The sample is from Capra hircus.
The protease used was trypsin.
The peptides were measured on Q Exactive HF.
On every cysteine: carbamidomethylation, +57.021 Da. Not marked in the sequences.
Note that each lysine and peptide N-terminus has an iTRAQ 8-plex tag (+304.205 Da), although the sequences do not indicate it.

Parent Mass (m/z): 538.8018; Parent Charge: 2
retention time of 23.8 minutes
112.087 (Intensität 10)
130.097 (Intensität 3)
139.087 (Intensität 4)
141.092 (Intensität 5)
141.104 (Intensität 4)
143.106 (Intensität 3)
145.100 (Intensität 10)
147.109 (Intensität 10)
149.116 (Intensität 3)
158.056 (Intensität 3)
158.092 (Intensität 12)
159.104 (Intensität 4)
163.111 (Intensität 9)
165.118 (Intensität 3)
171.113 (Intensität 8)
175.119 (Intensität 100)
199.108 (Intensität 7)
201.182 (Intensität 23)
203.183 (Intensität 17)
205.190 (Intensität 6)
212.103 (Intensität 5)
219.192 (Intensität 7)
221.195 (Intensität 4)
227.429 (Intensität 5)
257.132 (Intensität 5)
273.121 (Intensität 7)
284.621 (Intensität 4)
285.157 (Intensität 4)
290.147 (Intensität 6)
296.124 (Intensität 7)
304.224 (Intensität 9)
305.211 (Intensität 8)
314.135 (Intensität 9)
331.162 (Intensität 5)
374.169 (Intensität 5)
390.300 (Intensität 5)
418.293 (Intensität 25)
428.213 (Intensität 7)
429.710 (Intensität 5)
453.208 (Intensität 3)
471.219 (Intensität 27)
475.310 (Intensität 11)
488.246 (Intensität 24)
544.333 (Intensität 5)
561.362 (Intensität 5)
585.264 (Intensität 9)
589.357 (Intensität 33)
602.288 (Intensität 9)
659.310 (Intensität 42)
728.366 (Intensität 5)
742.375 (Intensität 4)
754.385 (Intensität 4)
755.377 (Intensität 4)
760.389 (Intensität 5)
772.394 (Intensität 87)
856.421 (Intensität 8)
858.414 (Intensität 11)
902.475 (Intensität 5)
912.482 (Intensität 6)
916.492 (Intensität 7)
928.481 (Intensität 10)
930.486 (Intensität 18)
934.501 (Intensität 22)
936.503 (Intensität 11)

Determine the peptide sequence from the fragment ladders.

The precursor sits at m/z 538.8018 with charge 2+, so the neutral mass is 1075.589 Da.

The y series is read from the C-terminus and starts from water plus a proton (19.018):
y1 175.119: +156.101 = R
y2 290.147: +115.028 = D
y4 488.246: +198.099 = a gap that could be P + T
y5 602.288: +114.042 = N
y6 659.310: +57.022 = G
Interval from the last y ion to the full peptide (MH+): 417.29 = L/I with the terminal +304.21

Beginning at a proton (1.007), read the b ions from the N-terminus:
b1 418.293: +417.286 = L/I with the terminal +304.21
b2 475.310: +57.017 = G
b3 589.357: +114.047 = N
b? 902.475: +313.118 = residues not identified by this step
Gap from the last b ion to MH+ - H2O: 156.11 = R

Sequence with mass gaps: LGN<gap 198.099>DR. I and L are not distinguished.

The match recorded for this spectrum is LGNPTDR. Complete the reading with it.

198.099: PT, 198.100 by calculation
Calculated mass 1075.593 Da; observed 1075.589 Da.

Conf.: fairly confident, 95%
Labelled peaks: [(175.119, "y1"), (290.147, "y2"), (488.246, "y4"), (602.288, "y5"), (659.310, "y6"), (418.293, "b1"), (475.310, "b2"), (589.357, "b3"), (902.475, "b6"), (158.092, "y1-NH3"), (273.121, "y2-NH3"), (374.169, "y3-NH3"), (471.219, "y4-NH3"), (585.264, "y5-NH3"), (390.300, "a1"), (561.362, "a3"), (171.113, "int PT-CO"), (199.108, "int PT"), (212.103, "int NP"), (296.124, "int PTD-H2O"), (314.135, "int PTD"), (112.087, "imm. R-NH3"), (305.211, "tag ion")]